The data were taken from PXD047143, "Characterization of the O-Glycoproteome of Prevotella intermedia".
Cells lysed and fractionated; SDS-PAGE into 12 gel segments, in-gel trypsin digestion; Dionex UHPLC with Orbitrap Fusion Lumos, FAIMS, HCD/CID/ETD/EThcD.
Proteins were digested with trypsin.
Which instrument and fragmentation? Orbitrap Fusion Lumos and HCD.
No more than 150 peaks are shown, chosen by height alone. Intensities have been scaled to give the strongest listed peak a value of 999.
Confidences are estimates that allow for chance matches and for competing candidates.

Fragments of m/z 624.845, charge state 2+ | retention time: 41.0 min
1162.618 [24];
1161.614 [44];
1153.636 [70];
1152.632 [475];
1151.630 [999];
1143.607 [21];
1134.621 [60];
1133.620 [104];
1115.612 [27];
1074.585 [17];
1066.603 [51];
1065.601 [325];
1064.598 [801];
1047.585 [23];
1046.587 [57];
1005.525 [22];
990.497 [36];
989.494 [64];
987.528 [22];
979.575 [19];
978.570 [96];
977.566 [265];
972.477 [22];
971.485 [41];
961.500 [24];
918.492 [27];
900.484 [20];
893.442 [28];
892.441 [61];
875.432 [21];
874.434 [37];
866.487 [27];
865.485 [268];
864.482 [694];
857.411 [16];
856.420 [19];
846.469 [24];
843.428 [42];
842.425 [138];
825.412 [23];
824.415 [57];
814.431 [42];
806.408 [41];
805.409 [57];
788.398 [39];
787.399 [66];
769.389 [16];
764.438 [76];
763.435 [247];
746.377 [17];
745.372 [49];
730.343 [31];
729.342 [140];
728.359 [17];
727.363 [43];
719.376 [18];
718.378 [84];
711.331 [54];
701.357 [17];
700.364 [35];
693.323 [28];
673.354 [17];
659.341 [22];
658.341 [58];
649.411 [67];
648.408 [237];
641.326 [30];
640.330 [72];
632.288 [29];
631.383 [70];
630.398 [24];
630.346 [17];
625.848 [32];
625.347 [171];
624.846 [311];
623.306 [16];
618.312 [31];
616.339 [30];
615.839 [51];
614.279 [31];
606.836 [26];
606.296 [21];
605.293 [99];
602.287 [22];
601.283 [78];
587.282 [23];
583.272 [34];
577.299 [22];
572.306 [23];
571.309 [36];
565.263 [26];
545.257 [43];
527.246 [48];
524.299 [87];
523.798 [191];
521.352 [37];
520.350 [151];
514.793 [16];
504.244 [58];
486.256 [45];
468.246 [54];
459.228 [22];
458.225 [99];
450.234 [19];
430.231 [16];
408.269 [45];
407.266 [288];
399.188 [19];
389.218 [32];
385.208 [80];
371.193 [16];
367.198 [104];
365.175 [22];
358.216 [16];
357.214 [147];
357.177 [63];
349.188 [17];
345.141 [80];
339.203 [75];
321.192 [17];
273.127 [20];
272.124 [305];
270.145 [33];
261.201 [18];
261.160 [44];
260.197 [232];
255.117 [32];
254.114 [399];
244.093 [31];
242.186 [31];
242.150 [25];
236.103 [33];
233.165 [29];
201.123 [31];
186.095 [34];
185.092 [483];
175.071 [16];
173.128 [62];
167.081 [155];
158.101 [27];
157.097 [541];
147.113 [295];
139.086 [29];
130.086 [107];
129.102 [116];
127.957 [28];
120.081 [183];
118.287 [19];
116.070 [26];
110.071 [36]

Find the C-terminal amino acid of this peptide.
Lysine, written K.

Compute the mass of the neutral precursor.
A neutral mass of 1247.675 Da follows from (m/z − 1.00728) × 2.

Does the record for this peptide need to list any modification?
No, there is none to report.

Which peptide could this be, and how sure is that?
#1 PSSLTDQLFIK (firm, 99%)

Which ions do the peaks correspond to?
120.08 (F immonium) | 129.10 (y(1)-H2O) | 130.09 (y(1)-NH3) | 147.11 (y(1)) | 157.10 (a(2)) | 158.10 (a(2) isotope) | 167.08 (b(2)-H2O) | 173.13 (int. SL-CO) | 175.07 (int. SS) | 185.09 (b(2)) | 186.10 (b(2) isotope) | 201.12 (int. SL) | 233.17 (int. LF-CO) | 242.15 (int. QL) | 242.19 (y(2)-H2O) | 244.09 (int. DQ) | 254.11 (b(3)-H2O) | 255.12 (b(3)-H2O isotope) | 260.20 (y(2)) | 261.16 (int. LF) | 261.20 (y(2) isotope) | 272.12 (b(3)) | 273.13 (b(3) isotope) | 345.14 (int. TDQ) | 357.18 (int. DQL) | 357.21 (a(4)) | 358.22 (a(4) isotope) | 367.20 (b(4)-H2O) | 385.21 (b(4)) | 389.22 (int. QLF) | 407.27 (y(3)) | 408.27 (y(3) isotope) | 458.23 (int. LTDQ) | 459.23 (int. LTDQ isotope) | 468.25 (b(5)-H2O) | 486.26 (b(5)) | 504.24 (int. DQLF) | 520.35 (y(4)) | 521.35 (y(4) isotope) | 523.80 (y(9)-H2O++) | 524.30 (y(9)-H2O++ isotope) | 583.27 (b(6)-H2O) | 601.28 (b(6)) | 602.29 (b(6) isotope) | 615.84 (prec-H2O++) | 616.34 (prec-H2O++ isotope) | 624.85 (prec++) | 625.35 (prec++ isotope) | 625.85 (prec++ 2nd isotope) | 631.38 (y(5)-NH3) | 648.41 (y(5)) | 649.41 (y(5) isotope) | 711.33 (b(7)-H2O) | 729.34 (b(7)) | 730.34 (b(7) isotope) | 763.44 (y(6)) | 764.44 (y(6) isotope) | 814.43 (a(8)) | 824.42 (b(8)-H2O) | 825.41 (b(8)-H2O isotope) | 842.43 (b(8)) | 843.43 (b(8) isotope) | 846.47 (y(7)-H2O) | 864.48 (y(7)) | 865.49 (y(7) isotope) | 866.49 (y(7) 2nd isotope) | 961.50 (a(9)) | 971.49 (b(9)-H2O) | 977.57 (y(8)) | 978.57 (y(8) isotope) | 979.58 (y(8) 2nd isotope) | 989.49 (b(9)) | 990.50 (b(9) isotope) | 1046.59 (y(9)-H2O) | 1047.59 (y(9)-H2O isotope) | 1064.60 (y(9)) | 1065.60 (y(9) isotope) | 1066.60 (y(9) 2nd isotope) | 1133.62 (y(10)-H2O) | 1134.62 (y(10)-H2O isotope) | 1151.63 (y(10)) | 1152.63 (y(10) isotope) | 1153.64 (y(10) 2nd isotope)

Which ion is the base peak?
m/z 1151.630 is labelled y(10), which refers to the last 10 residues (SSLTDQLFIK), charge 1+.